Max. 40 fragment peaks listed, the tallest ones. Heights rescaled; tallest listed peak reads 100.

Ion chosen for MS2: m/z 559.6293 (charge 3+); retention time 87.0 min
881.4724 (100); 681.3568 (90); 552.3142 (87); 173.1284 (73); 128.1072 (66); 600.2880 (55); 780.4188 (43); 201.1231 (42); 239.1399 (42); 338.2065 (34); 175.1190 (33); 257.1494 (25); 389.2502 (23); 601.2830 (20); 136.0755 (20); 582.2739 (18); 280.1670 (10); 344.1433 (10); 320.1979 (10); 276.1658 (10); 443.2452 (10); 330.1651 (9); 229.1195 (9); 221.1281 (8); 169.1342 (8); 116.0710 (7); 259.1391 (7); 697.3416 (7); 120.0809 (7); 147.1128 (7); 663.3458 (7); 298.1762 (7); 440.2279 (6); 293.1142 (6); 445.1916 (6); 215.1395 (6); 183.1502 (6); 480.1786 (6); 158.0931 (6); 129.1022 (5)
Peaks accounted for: y1 +R (175.12) | y2 +T (276.17) | y3 +I (389.25) | y4 +Y (552.31) | y5 +E (681.36) | y6 +V (780.42) | y7 +T (881.47) | b2 +(ac)-LT (257.15) | b5 +VED (600.29) | b6 +P (697.34) | y1-NH3 (158.09) | y2-NH3 (259.14) | y5-H2O (663.35) | b2-H2O (239.14) | b3-H2O (338.21) | b5-H2O (582.27) | a1 (128.11) | int TV-CO (173.13) | int TV (201.12) | int IT (215.14) | int VE (229.12) | int PVT-H2O (280.17) | int EY (293.11) | int PVT (298.18) | int TVE (330.17) | int VED (344.14) | int TVED (445.19) | imm Y (136.08)
Candidates: {"(ac)-LTVEDPVTVEYITR": "85%"}
Theoretical neutral mass: 1675.8669 Da; Matched intensity: 89%; Backbone bonds with an ion: 10 of 13

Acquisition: The sample was obtained from Homo sapiens. Proteins were subjected to digestion with trypsin. The mass spectrometer used was Q Exactive, with HCD as the fragmentation method.